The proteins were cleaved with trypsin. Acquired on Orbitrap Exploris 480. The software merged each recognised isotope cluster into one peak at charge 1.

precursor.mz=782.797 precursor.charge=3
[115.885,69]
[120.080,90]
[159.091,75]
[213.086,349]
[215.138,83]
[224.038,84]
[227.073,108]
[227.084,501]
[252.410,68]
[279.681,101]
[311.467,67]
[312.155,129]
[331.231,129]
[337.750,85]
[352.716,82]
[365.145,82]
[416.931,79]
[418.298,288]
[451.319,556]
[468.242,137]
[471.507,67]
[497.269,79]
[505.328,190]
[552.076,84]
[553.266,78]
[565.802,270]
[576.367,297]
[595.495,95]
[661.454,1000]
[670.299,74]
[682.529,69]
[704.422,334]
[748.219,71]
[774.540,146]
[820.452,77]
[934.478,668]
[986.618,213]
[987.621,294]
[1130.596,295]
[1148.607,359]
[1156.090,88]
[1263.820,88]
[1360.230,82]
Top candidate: [TMTpro]-ISAQDDLTLVPDLPLK[TMTpro]
Estimated confidence: high
Other contenders: none in contention
Modifications: a TMTpro tag on the N-terminus and a TMTpro tag on K16
Calculated mass: 2345.3703 Da
Peak annotations:
- PD internal, 213.086
- LT internal, 215.138
- VPD internal, 312.155
- y3++, 331.231
- b1, 418.298
- y1, 451.319
- b2, 505.328
- b3, 576.367
- y3, 661.454
- b4, 704.422
- y4, 774.540
- b6, 934.478
- y6, 986.618
- b8-H2O, 1130.596
- b8, 1148.607